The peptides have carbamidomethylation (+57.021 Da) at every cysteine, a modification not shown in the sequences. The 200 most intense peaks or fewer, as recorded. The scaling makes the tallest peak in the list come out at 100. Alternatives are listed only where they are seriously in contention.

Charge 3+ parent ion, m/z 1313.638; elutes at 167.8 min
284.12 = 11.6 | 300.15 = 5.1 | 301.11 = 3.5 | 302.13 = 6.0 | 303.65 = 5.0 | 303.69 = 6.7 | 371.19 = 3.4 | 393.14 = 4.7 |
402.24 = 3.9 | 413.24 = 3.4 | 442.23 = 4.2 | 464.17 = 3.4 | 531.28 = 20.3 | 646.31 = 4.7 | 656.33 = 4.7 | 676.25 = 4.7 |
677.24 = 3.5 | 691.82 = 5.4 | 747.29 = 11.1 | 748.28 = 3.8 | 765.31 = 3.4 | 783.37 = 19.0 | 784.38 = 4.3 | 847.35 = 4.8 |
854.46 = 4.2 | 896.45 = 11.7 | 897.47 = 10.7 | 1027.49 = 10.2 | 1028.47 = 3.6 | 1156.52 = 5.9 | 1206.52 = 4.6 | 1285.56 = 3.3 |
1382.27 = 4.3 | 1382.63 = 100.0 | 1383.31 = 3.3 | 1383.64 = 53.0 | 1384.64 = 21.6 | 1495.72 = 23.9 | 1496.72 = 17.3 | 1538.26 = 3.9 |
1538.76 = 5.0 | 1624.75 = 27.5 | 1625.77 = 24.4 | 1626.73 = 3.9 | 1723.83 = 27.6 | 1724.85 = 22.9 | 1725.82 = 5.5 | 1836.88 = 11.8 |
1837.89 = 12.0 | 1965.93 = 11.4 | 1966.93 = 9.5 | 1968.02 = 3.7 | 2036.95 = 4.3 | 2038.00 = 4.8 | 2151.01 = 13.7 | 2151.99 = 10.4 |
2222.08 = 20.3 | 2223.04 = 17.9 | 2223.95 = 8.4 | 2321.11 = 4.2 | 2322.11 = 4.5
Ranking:
#1 ETAYNDAVEAAAIDLAVANAEIVELPEEMIHDEVQR: confident
Modifications: none
Monoisotopic mass: 3937.8891 Da
Backbone bonds with an ion: 22 of 35
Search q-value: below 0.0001
From protein: Trigger factor (tig, Q8CWZ6)
Location: 281-316
Taxon: Streptococcus mutans
Residues whose order the peaks leave open: E1-A3, Y4-A7, E9-A12, I13-A16, V34-R36
Peaks accounted for: 402.24 -> y3; 531.28 -> y4; 646.31 -> y5; 783.37 -> y6; 896.45 -> y7; 1027.49 -> y8; 1156.52 -> y9; 1285.56 -> y10; 1382.63 -> y11; 691.82 -> y11++; 1495.72 -> y12; 1624.75 -> y13; 1723.83 -> y14; 1836.88 -> y15; 1965.93 -> y16; 2036.95 -> y17; 2151.01 -> y18; 2222.08 -> y19; 2321.11 -> y20; 1538.26 -> y28++; 302.13 -> b3; 765.31 -> b7; 1206.52 -> b12; 284.12 -> b3-H2O; 676.25 -> b6-H2O; 677.24 -> b6-NH3; 747.29 -> b7-H2O; 748.28 -> b7-NH3; 847.35 -> b8-NH3; 300.15 -> internal AVE; 301.11 -> internal NDA; 371.19 -> internal AVEA; 393.14 -> internal YND; 413.24 -> internal AIDL; 464.17 -> internal AYND; 1383.64 -> y11 isotope; 1384.64 -> y11 2nd isotope; 1496.72 -> y12 isotope; 1538.76 -> y28++ isotope; 1724.85 -> y14 isotope; 1837.89 -> y15 isotope; 1966.93 -> y16 isotope; 2151.99 -> y18 isotope; 2322.11 -> y20 isotope

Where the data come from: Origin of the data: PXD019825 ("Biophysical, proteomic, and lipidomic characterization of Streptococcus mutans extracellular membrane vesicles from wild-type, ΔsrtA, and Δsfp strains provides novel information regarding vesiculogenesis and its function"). The sample was taken from Streptococcus mutans serotype C. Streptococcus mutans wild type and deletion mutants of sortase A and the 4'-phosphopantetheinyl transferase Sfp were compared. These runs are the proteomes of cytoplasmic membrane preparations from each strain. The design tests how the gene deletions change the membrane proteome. Protease for the digest: trypsin. Analysis was carried out on Q Exactive HF.